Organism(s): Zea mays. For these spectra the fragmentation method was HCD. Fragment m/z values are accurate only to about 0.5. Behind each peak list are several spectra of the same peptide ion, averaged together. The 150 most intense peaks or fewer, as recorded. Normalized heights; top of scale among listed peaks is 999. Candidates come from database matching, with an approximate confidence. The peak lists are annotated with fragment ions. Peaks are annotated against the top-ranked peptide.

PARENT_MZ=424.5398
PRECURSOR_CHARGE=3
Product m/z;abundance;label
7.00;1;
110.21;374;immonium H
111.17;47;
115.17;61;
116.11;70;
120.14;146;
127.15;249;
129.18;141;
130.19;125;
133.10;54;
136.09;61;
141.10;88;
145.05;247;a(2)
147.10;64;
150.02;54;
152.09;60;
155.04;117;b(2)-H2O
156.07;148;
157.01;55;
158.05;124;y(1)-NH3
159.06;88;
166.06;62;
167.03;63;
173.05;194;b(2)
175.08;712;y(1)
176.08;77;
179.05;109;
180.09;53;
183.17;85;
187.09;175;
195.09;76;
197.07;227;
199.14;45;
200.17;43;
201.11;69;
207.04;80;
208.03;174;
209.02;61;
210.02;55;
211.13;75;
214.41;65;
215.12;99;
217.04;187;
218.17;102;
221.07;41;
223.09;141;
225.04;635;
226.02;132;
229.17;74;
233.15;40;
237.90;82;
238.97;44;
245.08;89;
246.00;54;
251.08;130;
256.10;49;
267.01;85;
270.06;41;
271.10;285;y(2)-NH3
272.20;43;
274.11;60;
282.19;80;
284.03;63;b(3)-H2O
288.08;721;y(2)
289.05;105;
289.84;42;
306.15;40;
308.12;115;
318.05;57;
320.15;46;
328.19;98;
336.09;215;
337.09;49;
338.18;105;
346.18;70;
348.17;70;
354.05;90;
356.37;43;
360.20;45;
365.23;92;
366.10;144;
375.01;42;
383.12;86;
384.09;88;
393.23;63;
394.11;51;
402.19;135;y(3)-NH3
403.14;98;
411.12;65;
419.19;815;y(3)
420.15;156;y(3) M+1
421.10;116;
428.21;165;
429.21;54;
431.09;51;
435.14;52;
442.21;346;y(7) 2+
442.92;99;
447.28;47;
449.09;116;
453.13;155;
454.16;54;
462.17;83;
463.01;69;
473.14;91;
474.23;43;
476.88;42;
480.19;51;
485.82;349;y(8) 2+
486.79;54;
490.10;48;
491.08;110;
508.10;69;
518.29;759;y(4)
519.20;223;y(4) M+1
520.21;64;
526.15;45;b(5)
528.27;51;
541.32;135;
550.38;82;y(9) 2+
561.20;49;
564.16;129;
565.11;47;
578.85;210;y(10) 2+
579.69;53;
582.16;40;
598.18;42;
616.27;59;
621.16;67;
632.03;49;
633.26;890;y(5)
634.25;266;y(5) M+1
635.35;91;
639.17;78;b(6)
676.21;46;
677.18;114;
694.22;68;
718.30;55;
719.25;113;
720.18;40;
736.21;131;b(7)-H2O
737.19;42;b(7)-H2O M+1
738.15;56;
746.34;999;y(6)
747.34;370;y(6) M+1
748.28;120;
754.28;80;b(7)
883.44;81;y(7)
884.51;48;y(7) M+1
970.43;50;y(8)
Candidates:
1) DGESHLDVMLR (firm)
Chemical formula: C52H86N16O19S; Monoisotopic mass: 1270.5976 Da; Matched intensity: 47%; Bond coverage: 10 of 10